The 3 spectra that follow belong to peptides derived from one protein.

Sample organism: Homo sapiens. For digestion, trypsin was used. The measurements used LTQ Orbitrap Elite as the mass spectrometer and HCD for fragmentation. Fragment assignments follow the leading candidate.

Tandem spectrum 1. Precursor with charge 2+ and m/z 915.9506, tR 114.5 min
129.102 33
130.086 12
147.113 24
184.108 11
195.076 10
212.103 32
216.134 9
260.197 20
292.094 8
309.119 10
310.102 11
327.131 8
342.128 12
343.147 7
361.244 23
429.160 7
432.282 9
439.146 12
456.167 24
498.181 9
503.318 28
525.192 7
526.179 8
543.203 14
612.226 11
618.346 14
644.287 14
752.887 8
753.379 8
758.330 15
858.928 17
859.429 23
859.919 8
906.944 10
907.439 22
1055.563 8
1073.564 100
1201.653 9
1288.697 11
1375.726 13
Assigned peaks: y10 1073.56, y1-H2O 129.10, b2 212.10, y5 503.32, y1 147.11, b4 456.17, y16^2+ iso1 859.43, y3 361.24, precursor-NH3^2+ 907.44, y2 260.20, y16^2+ 858.93, b7 758.33, y6 618.35, b5 543.20, internal PDESSK 644.29, y13 1375.73, b4-NH3 439.15, internal PDE 342.13, y1-NH3 130.09, b6-H2O 612.23, b3-NH3 310.10, a2 184.11, y12 1288.70, b3-H2O 309.12, b2-NH3 195.08, precursor-H2O^2+ 906.94, y11 1201.65, internal SK 216.13, y4 432.28, b5-NH3 526.18, y10-H2O 1055.56, y14^2+ 752.89, b3 327.13, internal PDES 429.16, b5-H2O 525.19
Sequence: NPDESSKPNMIDAATLK
P(correct): 0.99

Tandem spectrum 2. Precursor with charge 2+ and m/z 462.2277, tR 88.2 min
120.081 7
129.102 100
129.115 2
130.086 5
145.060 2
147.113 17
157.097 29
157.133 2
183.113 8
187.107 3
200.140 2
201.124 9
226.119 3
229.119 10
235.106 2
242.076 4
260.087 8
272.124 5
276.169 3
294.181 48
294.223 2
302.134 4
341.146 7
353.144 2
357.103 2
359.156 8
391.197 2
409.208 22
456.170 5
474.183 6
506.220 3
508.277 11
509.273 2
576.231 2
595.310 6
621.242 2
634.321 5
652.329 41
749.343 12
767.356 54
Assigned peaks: a1 129.10, y7 767.36, y2 294.18, y6 652.33, b1 157.10, y3 409.21, y1 147.11, y7-H2O 749.34, y4 508.28, internal DGS 260.09, internal DGSV 359.16, imm F 120.08, y5 595.31, b2 272.12, y1-NH3 130.09, y6-H2O 634.32, internal SVD 302.13, internal DGS-H2O 242.08, y2-H2O 276.17, internal SV 187.11, internal GS 145.06, y3-H2O 391.20
Sequence: [Carbamyl]-LDGSVDFK
P(correct): 0.85

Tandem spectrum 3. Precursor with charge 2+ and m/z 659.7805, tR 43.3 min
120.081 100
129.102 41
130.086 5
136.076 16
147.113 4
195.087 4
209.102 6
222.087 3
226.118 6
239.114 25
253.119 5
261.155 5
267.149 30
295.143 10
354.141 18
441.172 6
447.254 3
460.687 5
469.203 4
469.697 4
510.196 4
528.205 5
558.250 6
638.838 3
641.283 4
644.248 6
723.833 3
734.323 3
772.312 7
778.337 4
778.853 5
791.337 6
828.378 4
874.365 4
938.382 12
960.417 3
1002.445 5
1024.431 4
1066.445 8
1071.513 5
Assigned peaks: imm F 120.08, a2 267.15, b8 938.38, b2 295.14, b9 1066.45, b7 791.34, y2 253.12, b9-CH4SO 1002.45, b8-H2O^2+ 460.69, y4 528.21, b8^2+ 469.70, y4-H2O 510.20, y9 1024.43, b6 734.32, y9-CH4SO 960.42
Sequence: FFTSHNGM[Oxidation]QFS
P(correct): 0.98

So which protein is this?
Fibrinogen gamma chain (FGG, P02679).

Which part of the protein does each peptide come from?
NPDESSKPNMIDAATLK (95-111), LDGSVDFK (224-231), FFTSHNGMQFS (329-339).

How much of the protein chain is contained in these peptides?
36 out of 453 residues (8%).